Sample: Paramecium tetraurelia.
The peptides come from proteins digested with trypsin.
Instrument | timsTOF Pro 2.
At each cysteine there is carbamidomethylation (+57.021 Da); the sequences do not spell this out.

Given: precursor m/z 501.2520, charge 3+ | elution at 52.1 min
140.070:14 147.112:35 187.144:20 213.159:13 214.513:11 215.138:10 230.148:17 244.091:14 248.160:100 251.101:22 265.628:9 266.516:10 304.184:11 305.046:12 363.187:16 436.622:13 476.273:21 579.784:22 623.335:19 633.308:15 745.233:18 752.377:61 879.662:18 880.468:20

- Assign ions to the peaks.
  147.112 y1, 248.160 y2, 363.187 y3, 476.273 y4, 623.335 y5, 752.377 y6, 880.468 y7, 579.784 y9^2, 230.148 y2-H2O, 187.144 internal-TI-CO, 215.138 internal-TI

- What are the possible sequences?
  ETIDYKEFIDTK
Reliability: 99%
Runners-up: none found

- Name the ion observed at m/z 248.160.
  m/z 248.160 is labelled y2, which refers to the last 2 residues (TK), charge 1+.